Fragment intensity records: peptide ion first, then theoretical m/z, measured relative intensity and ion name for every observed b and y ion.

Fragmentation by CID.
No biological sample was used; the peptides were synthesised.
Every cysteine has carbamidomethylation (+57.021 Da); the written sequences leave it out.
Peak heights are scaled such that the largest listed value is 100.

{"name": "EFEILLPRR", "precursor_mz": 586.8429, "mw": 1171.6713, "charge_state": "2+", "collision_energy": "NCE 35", "mzs": [175.1190, 271.1821, 277.1183, 327.7241, 384.2661, 406.1609, 428.2728, 448.7874, 499.7871, 519.2449, 522.3217, 541.3569, 632.3290, 654.4410, 745.4131, 767.5250, 896.5676, 998.5670], "intensities": [11, 4, 9, 6, 55, 15, 39, 10, 4, 11, 100, 24, 12, 25, 5, 9, 5, 22], "ann": ["y1", "y4++", "b2", "y5++", "y6++", "b3", "y3", "y7++", "b8++", "b4", "y8++", "y4", "b5", "y5", "b6", "y6", "y7", "b8"]}

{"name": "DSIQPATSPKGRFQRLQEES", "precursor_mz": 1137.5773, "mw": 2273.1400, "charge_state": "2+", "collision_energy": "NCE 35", "mzs": [737.8917, 781.4077, 835.4421, 889.4374, 915.9765, 956.0134, 980.0058, 1020.5347, 1036.5059, 1080.0638, 1082.5476, 1085.0560, 1249.6284], "intensities": [2, 2, 3, 2, 8, 2, 2, 12, 8, 100, 1, 15, 2], "ann": ["y12++", "y13++", "b15++", "y7", "y16++", "b17++", "y17++", "b18++", "y8", "y19++", "b11", "b19++", "y10"]}

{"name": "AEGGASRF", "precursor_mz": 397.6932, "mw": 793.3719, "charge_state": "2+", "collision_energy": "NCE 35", "mzs": [166.0863, 201.0870, 258.1085, 297.6534, 315.1299, 322.1874, 362.1747, 386.1670, 409.2194, 473.1991, 480.2565, 537.2780, 594.2994, 629.3002], "intensities": [3, 45, 5, 2, 4, 2, 5, 8, 12, 2, 5, 7, 100, 5], "ann": ["y1", "b2", "b3", "y6++", "b4", "y2", "y7++", "b5", "y3", "b6", "y4", "y5", "y6", "b7"]}

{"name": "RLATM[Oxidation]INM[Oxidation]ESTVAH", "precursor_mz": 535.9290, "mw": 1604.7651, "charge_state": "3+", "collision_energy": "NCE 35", "mzs": [156.0768, 227.1139, 270.1924, 295.1600, 326.1823, 341.2296, 351.7020, 395.6736, 408.7234, 427.2299, 442.2773, 452.6951, 482.2411, 509.2371, 514.2620, 546.7625, 582.7548, 589.3126, 590.2784, 633.2787, 640.8023, 643.3046, 668.7972, 690.3365, 702.3967, 725.8550, 790.3400, 816.4396, 904.3829, 963.4750, 1017.4670], "intensities": [2, 6, 1, 7, 6, 6, 6, 13, 17, 16, 5, 23, 47, 83, 100, 18, 5, 38, 21, 5, 3, 33, 1, 2, 27, 7, 27, 12, 13, 1, 2], "ann": ["y1", "y2", "b2", "b5++", "y3", "b3", "b6++", "y7++", "b7++", "y4", "b4", "y8++", "b8++", "y9++", "y5", "b9++", "y10++", "b5", "b10++", "y11++", "b11++", "y6", "y12++", "b12++", "b6", "b13++", "y7", "b7", "y8", "b8", "y9"]}

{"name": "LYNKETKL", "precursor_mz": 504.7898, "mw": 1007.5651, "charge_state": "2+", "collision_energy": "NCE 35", "mzs": [245.6472, 260.1969, 277.1547, 361.2445, 366.7162, 375.1951, 391.1976, 439.2425, 448.2478, 490.2871, 519.2925, 618.3821, 648.3351, 732.4250, 749.3828, 877.4778, 895.4883], "intensities": [2, 9, 14, 22, 15, 8, 6, 31, 100, 7, 5, 6, 14, 54, 11, 6, 7], "ann": ["y4++", "y2", "b2", "y3", "y6++", "b6++", "b3", "b7++", "y7++", "y4", "b4", "y5", "b5", "y6", "b6", "b7", "y7"]}

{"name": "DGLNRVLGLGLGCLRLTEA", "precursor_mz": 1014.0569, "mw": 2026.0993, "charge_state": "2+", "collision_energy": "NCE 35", "mzs": [702.4145, 768.4363, 797.9459, 814.4692, 825.4577, 854.4880, 862.4451, 871.4907, 905.0118, 919.4666, 928.0327, 938.5418, 956.5435, 969.5331, 995.5632, 1089.5721, 1108.6473, 1202.6561, 1259.6776, 1372.7617, 1471.8301], "intensities": [1, 2, 2, 1, 2, 2, 1, 1, 1, 2, 1, 3, 100, 13, 7, 3, 1, 1, 3, 2, 2], "ann": ["y6", "b7", "b15++", "y15++", "b8", "b16++", "y7", "y16++", "b17++", "y8", "y17++", "b9", "y18++", "b18++", "b10", "y10", "b11", "y11", "y12", "y13", "y14"]}